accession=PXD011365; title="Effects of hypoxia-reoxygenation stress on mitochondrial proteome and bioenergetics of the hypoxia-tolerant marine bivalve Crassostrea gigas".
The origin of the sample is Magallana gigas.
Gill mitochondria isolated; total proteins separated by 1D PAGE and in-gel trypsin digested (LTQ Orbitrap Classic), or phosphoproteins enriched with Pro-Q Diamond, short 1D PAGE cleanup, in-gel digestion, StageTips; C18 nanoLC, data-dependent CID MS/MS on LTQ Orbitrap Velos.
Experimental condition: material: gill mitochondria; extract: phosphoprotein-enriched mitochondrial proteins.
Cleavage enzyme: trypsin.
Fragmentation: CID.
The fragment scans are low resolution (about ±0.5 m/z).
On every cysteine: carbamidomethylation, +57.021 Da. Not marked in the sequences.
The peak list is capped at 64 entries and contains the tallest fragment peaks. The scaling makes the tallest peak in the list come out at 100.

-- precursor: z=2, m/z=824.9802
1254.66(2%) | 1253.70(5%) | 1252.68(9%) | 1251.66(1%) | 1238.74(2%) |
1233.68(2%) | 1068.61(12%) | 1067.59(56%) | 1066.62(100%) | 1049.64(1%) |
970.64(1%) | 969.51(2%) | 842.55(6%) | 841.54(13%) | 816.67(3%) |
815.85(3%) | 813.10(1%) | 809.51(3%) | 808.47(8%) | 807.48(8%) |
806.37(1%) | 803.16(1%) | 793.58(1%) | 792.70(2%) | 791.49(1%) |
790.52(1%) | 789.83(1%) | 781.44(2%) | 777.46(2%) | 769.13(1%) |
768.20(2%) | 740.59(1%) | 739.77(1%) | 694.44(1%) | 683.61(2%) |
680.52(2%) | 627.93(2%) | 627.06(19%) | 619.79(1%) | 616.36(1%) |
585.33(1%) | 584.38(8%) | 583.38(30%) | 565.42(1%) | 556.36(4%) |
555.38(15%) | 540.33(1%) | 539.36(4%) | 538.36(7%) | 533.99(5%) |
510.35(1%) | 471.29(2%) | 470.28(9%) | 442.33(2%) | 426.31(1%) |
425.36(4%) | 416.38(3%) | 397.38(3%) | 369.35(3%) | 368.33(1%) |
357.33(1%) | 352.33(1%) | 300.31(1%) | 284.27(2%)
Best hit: LGLLWPQPQSIIQR
Chance of being right: 0.99
Modified residues: none | Theoretical neutral mass: 1647.9461 Da | Error: -0.1 ppm | Organism: Magallana gigas
Fragment ions: 369.35 a4, 397.38 b4, 416.38 y3, 533.99 y9(2+), 555.38 a5, 583.38 b5, 584.38 b5 iso1, 627.06 y10(2+), 683.61 y11(2+), 808.47 b7, 809.51 b7 iso1, 841.54 y7, 842.55 y7 iso1, 969.51 y8, 970.64 y8 iso1, 1066.62 y9, 1067.59 y9 iso1, 1252.68 y10, 1253.70 y10 iso1